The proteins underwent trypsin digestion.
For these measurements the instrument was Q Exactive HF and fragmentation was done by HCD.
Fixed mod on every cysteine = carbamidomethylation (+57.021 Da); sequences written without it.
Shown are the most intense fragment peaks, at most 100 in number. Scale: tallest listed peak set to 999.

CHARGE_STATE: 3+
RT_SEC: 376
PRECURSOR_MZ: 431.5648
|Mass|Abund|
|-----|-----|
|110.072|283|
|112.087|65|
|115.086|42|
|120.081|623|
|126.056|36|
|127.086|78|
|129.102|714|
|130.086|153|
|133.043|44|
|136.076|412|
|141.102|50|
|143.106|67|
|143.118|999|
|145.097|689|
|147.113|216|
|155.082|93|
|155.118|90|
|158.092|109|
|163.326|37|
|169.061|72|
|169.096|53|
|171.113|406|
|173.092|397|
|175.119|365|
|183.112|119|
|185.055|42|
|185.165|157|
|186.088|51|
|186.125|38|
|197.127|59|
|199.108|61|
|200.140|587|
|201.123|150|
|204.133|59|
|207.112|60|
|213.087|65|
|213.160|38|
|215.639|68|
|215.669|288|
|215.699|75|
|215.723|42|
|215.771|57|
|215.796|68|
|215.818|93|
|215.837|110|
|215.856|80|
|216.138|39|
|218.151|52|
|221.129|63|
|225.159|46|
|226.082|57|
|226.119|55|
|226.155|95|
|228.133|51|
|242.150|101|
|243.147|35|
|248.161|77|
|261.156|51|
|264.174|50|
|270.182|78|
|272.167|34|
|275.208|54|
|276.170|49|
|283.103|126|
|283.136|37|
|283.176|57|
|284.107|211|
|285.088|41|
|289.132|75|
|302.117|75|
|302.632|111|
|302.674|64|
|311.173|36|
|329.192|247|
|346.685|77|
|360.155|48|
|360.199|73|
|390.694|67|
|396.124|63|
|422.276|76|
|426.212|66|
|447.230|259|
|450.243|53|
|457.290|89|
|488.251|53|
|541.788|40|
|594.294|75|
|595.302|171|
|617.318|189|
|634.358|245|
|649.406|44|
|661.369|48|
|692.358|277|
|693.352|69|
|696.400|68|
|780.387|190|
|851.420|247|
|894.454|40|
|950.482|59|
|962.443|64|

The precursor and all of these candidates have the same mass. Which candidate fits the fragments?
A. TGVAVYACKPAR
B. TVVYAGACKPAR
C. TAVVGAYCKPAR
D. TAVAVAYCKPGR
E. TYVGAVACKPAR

TAVAVAYCKPGR, labeled D.

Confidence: 0.99
Ions assigned: 112.09 [imm(R-NH3)]; 133.04 [imm(C(cam))]; 136.08 [imm(Y)]; 145.10 [a2]; 155.08 [b2-H2O]; 158.09 [y1-NH3]; 173.09 [b2]; 175.12 [y1]; 242.15 [int(AVA)]; 270.18 [int(VAV)]; 283.18 [int(KPG)]; 329.19 [y3]; 390.69 [y6²⁺]; 426.21 [y7²⁺]; 457.29 [y4]; 617.32 [y5]; 780.39 [y6]; 851.42 [y7]; 950.48 [y8]